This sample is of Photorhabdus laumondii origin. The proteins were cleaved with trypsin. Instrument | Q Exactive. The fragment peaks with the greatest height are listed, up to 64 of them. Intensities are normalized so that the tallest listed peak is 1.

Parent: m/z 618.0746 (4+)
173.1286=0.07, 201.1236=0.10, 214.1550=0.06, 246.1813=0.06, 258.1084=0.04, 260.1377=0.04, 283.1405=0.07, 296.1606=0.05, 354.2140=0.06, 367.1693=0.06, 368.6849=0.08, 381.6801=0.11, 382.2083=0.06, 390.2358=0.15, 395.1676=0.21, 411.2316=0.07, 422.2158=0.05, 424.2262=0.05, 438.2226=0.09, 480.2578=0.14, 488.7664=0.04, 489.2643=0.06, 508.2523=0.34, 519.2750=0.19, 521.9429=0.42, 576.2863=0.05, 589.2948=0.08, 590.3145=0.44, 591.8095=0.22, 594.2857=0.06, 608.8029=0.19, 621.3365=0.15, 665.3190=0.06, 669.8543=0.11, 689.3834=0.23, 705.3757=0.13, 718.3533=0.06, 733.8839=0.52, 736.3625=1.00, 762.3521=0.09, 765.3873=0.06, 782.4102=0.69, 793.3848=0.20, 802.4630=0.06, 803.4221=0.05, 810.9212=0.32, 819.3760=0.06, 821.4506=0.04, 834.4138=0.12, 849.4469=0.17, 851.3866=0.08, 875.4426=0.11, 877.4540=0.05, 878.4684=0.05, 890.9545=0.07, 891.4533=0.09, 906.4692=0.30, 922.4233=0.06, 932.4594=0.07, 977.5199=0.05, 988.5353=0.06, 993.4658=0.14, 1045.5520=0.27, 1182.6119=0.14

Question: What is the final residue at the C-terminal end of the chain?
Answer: K = lysine.

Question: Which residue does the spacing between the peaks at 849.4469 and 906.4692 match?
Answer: The residue matching the gap of 57.0223 is glycine (G), residue mass 57.0215.

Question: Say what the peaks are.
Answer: y2 at 246.1813, y4 at 390.2358, y5 at 519.2750, y6 at 590.3145, y7 at 689.3834, y8 at 802.4630, y10 at 988.5353, y11 at 1045.5520, y12 at 1182.6119, y12²⁺ at 591.8095, y14²⁺ at 669.8543, y15²⁺ at 705.3757, y16²⁺ at 733.8839, y17²⁺ at 782.4102, y17³⁺ at 521.9429, y18²⁺ at 810.9212, b3 at 258.1084, b4 at 395.1676, b5 at 508.2523, b6 at 621.3365, b7 at 736.3625, b7²⁺ at 368.6849, b8 at 849.4469, b9 at 906.4692, b18²⁺ at 834.4138, b19²⁺ at 890.9545, b7-H2O at 718.3533, a4 at 367.1693, a5 at 480.2578, a8 at 821.4506, a9 at 878.4684, internal GPGA at 283.1405, internal PGAGV at 382.2083, b19²⁺+i at 891.4533

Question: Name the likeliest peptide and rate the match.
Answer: AADHIIDIGPGAGVHGGEIVAEGSVK
Est. probability: 0.99

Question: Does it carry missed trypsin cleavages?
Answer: None present.